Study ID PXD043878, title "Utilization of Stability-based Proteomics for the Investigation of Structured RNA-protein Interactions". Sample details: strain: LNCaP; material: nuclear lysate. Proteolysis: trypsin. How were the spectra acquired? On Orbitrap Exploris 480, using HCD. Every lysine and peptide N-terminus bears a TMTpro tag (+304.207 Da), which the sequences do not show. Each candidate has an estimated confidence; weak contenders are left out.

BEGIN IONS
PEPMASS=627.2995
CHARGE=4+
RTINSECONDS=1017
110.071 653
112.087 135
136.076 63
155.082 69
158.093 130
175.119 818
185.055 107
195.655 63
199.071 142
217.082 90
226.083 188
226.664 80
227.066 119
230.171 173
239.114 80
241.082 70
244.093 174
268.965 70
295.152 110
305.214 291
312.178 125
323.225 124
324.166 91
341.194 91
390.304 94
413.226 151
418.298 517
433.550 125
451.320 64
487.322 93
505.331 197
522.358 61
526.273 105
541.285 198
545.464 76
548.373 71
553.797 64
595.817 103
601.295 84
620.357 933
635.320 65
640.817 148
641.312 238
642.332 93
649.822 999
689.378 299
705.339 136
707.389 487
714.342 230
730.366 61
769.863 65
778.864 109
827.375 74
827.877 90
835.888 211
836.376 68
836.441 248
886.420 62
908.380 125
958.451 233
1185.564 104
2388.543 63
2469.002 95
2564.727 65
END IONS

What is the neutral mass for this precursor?
Using (m/z − 1.00728) × 4, the mass is 2505.169 Da.

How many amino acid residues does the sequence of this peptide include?
The peptide is 19 residues long.

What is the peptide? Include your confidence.
1. LSDSENEEPSRGQMTQTHR: 99%

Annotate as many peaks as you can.
y11²⁺ (649.822), b3 (620.357), y1 (175.119), imm(H) (110.071), b1 (418.298), b4 (707.389), b4-H2O (689.378), intact tag (305.214), y11-NH3²⁺ (641.312), y8 (958.451), y12²⁺ (714.342), y14²⁺ (835.888), y4 (541.285), b2 (505.331), internal EN-H2O (226.083), internal EN (244.093), y3 (413.226), y11-H2O²⁺ (640.817), internal SE-H2O (199.071), y12-H2O²⁺ (705.339), imm(R-NH3) (112.087), y1-NH3 (158.093), y11³⁺ (433.550), y2 (312.178), y2-NH3 (295.152), y13²⁺ (778.864), internal PSRGQ (526.273), a1 (390.304), y5 (642.332), b2-H2O (487.322), internal PSR (341.194), internal SE (217.082), y14-NH3²⁺ isotope (827.877), y10²⁺ (601.295), internal TH (239.114), y14-NH3²⁺ (827.375), y13-H2O²⁺ (769.863)

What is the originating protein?
E3 ubiquitin-protein ligase RNF169 (RNF169, Q8NCN4), residues 246 to 264.

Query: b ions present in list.
b1, b2, b3 and b4.

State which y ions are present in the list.
y1, y2, y3, y4, y5, y8, y10, y11, y12, y13 and y14.

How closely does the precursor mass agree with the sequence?
Computed m/z 627.3032, giving -6.0 ppm error.